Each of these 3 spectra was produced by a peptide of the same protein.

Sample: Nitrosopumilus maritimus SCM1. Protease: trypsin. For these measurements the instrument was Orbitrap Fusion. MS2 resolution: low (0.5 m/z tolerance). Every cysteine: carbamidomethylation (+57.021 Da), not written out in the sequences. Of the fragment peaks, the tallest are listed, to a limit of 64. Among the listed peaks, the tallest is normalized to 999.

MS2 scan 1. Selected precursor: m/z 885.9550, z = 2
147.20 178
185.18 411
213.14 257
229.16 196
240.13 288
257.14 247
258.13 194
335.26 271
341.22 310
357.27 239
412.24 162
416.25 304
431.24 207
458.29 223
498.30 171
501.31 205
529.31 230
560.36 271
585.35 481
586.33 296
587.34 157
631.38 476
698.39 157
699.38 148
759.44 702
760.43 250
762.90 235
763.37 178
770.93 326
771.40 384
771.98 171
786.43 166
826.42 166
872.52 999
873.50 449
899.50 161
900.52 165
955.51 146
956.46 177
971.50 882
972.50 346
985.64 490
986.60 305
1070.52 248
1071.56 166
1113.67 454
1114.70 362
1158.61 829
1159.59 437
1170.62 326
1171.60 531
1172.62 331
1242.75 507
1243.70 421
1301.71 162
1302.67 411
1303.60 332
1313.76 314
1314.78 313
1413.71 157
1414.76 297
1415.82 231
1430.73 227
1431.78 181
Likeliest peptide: VEQTAEQIIQAEQQR, 0.99
Fragment annotation: 229.16: b2; 357.27: b3; 431.24: y3; 458.29: b4; 501.31: a5; 529.31: b5; 560.36: y4; 631.38: y5; 759.44: y6; 760.43: y6 isotope; 786.43: b7; 872.52: y7; 873.50: y7 isotope; 899.50: b8; 985.64: y8; 986.60: y8 isotope; 1113.67: y9; 1114.70: y9 isotope; 1242.75: y10; 1243.70: y10 isotope; 1313.76: y11; 1314.78: y11 isotope; 1414.76: y12; 1415.82: y12 isotope

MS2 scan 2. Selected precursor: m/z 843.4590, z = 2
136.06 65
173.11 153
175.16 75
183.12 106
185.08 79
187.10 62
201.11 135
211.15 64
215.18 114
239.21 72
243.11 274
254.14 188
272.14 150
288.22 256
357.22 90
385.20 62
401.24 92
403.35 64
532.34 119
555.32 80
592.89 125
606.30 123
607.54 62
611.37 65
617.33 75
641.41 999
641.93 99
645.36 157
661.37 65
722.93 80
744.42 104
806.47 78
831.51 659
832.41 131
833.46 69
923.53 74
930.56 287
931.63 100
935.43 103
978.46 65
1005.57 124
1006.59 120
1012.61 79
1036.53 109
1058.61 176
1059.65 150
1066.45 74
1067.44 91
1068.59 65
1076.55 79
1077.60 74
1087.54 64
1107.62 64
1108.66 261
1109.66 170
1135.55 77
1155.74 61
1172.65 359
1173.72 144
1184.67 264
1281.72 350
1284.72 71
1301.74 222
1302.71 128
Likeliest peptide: ISALENQVSVIEDIR, 0.99
Fragment annotation: 173.11: a2; 175.16: y1; 183.12: b2-18; 201.11: b2; 254.14: b3-18; 272.14: b3; 288.22: y2; 357.22: a4; 403.35: y3; 532.34: y4; 611.37: b6-17; 645.36: y5; 744.42: y6; 831.51: y7; 832.41: y7 isotope; 930.56: y8; 931.63: y8 isotope; 1058.61: y9; 1059.65: y9 isotope; 1155.74: y10-17; 1172.65: y10; 1173.72: y10 isotope; 1284.72: y11-17; 1301.74: y11; 1302.71: y11 isotope

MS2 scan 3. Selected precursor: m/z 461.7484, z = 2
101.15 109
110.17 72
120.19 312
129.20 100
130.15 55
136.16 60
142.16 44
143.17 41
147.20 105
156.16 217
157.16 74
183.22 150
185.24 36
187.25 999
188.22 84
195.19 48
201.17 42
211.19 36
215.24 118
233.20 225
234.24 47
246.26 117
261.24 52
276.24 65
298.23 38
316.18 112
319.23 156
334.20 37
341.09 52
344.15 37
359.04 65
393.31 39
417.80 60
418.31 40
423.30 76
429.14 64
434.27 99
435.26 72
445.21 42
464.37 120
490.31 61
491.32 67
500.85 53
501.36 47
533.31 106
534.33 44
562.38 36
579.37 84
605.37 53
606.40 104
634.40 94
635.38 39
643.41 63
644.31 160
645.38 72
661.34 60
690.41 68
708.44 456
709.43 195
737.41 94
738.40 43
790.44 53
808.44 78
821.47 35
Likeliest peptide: TIEDAFVK, 0.99
Fragment annotation: 120.19: imm F; 129.20: y1-18; 147.20: y1; 187.25: a2; 215.24: b2; 246.26: y2; 316.18: a3; 344.15: b3; 393.31: y3; 464.37: y4; 562.38: y5-17; 579.37: y5; 690.41: y6-18; 708.44: y6; 709.43: y6 isotope; 821.47: y7

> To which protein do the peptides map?
Uncharacterized protein (Nmar_1074, A9A4J2).

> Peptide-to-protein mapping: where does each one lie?
VEQTAEQIIQAEQQR (67-81), ISALENQVSVIEDIR (88-102), TIEDAFVK (371-378).

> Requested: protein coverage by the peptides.
10% (38 of 389 residues).